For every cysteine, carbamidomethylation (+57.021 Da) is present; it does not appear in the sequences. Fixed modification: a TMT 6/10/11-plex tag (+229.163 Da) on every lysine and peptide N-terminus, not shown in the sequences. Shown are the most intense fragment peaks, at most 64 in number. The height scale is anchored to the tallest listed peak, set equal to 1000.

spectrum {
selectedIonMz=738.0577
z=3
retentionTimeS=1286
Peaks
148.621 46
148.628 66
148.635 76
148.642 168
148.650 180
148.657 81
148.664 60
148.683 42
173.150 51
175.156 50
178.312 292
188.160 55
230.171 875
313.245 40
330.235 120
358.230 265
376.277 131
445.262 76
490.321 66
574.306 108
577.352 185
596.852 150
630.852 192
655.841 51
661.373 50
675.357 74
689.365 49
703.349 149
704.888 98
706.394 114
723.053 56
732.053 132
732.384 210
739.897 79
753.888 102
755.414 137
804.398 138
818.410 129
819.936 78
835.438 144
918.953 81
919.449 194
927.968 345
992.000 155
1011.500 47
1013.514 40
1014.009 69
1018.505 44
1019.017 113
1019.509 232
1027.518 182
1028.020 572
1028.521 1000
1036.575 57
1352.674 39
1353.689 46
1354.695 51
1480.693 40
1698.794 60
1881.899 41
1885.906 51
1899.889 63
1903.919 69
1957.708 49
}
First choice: QSEETSEKEESNK 99%
PTMs: only the fixed ones | Chemical formula: C83[13C]12H157N20[15N]3O36 | Intensity explained: 48% | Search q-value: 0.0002 | Precursor neutral mass: 2211.151 Da | Order not shown by the fragments: none
Ions assigned:
376.277: y1
490.321: y2
577.352: y3
706.394: y4
835.438: y5
596.852: y6(2+)
661.373: y7(2+)
704.888: y8(2+)
755.414: y9(2+)
819.936: y10(2+)
927.968: y12(2+)
358.230: b1
445.262: b2
574.306: b3
703.349: b4
804.398: b5
689.365: b8(2+)
753.888: b9(2+)
818.410: b10(2+)
918.953: b12(2+)
919.449: y12-17(2+)
330.235: a1
675.357: a4
732.053: parent-18(3+)
732.384: parent-17(3+)
230.171: cleaved tag

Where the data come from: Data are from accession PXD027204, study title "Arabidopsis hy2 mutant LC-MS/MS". Sample origin: Arabidopsis thaliana. Cleavage enzyme: trypsin. The mass spectrometer used was Orbitrap Fusion Lumos, with HCD as the fragmentation method.